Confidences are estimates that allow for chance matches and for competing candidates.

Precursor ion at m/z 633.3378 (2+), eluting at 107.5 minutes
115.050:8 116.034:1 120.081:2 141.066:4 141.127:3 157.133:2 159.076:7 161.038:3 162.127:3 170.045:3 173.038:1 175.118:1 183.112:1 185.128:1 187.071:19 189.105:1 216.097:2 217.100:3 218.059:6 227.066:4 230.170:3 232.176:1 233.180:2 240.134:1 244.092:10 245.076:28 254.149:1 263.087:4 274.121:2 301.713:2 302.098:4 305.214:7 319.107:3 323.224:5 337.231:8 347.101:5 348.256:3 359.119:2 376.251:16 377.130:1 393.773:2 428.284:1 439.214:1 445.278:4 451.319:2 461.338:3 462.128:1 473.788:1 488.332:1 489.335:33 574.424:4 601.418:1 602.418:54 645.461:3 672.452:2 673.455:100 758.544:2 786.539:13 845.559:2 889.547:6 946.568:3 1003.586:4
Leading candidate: [TMTpro]-ALLALCGGED [very strong]
Modified residues: a TMTpro tag on the N-terminus
Molecular formula: C48[13C]7H93N11[15N]2O18S
Calculated monoisotopic mass: 1264.6658 Da
Matched intensity: 84%
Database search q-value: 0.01
Protein match: Annexin A6 (ANXA6, P08133)
Residues: 664-673
Peak labels: 263.09 = y2; 377.13 = y4; 376.25 = b1; 489.34 = b2; 602.42 = b3; 673.46 = b4; 786.54 = b5; 889.55 = b6; 946.57 = b7; 1003.59 = b8; 116.03 = y1-H2O; 245.08 = y2-H2O; 302.10 = y3-H2O; 359.12 = y4-H2O; 462.13 = y5-H2O; 348.26 = a1; 461.34 = a2; 574.42 = a3; 645.46 = a4; 758.54 = a5; 115.05 = internal GG; 157.13 = internal LA-CO; 159.08 = internal GE-CO; 161.04 = internal CG; 185.13 = internal LA; 187.07 = internal GE; 189.11 = internal LC-CO; 217.10 = internal LC; 218.06 = internal CGG; 244.09 = internal GGE; 274.12 = internal LCG; 347.10 = internal CGGE; 305.21 = whole tag

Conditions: In terms of species, the sample is from Homo sapiens. Proteolytic enzyme: trypsin. Acquisition details: instrument Orbitrap Exploris 480, fragmentation HCD.